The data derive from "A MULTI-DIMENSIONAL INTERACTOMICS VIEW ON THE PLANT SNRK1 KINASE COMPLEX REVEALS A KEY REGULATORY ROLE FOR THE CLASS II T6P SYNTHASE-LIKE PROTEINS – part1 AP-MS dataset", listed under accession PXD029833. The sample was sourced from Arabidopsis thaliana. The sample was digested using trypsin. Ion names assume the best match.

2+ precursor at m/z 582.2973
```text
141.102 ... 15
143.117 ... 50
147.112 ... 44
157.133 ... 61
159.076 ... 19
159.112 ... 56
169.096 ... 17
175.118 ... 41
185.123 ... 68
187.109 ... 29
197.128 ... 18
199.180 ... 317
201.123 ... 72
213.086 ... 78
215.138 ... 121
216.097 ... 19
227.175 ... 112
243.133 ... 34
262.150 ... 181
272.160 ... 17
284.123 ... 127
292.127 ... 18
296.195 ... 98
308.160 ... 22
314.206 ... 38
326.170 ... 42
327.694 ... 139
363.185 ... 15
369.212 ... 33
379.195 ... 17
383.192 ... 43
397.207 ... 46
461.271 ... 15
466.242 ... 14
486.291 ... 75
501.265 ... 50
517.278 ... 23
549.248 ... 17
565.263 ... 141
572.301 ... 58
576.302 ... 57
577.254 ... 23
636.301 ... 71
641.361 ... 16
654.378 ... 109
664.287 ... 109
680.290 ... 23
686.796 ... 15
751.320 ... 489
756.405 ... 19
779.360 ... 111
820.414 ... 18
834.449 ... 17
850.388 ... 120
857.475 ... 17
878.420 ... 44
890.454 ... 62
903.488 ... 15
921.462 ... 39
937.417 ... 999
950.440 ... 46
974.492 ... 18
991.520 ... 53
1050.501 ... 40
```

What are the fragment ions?
y(1)+ at 175.118, y(2)+ at 262.150, y(5)+ at 577.254, y(6)+ at 664.287, y(7)+ at 751.320, y(8)+ at 850.388, y(9)+ at 937.417, y(10)+ at 1050.501, b(2)+ at 227.175, b(3)+ at 314.206, b(3)-H2O+ at 296.195, a(2)+ at 199.180, int(SA) at 159.076, int(SV-CO) at 159.112, int(SV-H2O) at 169.096, int(SV) at 187.109, int(IS) at 201.123

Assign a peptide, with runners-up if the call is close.
* LISVSSAEDSR | 0.99

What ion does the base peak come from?
m/z 937.417 is identified as y(9)+, representing the last 9 residues (SVSSAEDSR), charge 1+.

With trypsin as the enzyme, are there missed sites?
Missed sites: 0.